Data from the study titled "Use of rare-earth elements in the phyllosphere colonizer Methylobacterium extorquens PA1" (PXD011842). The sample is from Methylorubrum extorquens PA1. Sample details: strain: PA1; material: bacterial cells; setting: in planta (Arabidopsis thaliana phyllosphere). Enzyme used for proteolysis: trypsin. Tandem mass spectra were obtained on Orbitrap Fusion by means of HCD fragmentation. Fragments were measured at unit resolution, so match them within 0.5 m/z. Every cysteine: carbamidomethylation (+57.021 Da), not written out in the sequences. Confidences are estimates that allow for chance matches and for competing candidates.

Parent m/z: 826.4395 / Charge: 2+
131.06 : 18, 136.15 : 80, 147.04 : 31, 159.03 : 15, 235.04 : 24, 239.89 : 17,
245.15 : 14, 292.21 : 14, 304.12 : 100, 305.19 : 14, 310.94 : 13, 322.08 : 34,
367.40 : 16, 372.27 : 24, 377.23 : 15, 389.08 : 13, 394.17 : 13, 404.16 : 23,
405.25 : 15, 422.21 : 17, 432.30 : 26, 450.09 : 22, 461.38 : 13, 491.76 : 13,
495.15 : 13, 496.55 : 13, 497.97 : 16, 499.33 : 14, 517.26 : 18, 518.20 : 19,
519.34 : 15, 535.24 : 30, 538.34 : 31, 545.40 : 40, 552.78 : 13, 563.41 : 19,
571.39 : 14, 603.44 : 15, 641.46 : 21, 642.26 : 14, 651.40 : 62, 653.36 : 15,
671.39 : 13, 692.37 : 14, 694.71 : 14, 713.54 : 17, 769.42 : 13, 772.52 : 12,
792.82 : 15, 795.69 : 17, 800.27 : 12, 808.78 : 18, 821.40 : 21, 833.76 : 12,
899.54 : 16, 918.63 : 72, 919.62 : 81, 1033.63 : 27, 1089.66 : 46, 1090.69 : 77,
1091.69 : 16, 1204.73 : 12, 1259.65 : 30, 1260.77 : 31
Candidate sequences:
- GTYAGLGNPAVLDYIK [0.99]
Monoisotopic mass: 1650.8617 Da
Error: +1.6 ppm
Matched intensity: 45%
Bonds covered: 10 of 15
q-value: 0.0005
Taxon: Methylorubrum extorquens
Neutral mass: 1650.864 Da
Stretches of unproven order: G1-T2, G7-N8, A10-V11, D13-I15
Annotated peaks: [(147.04, "y1"), (538.34, "y4"), (651.40, "y5"), (821.40, "y7"), (918.63, "y8"), (1089.66, "y10"), (1259.65, "y12"), (159.03, "b2"), (322.08, "b3"), (450.09, "b5"), (563.41, "b6"), (304.12, "b3-18"), (432.30, "b5-18"), (131.06, "a2"), (422.21, "a5"), (535.24, "a6"), (545.40, "y10^2+ or b6-18"), (136.15, "imm Y")]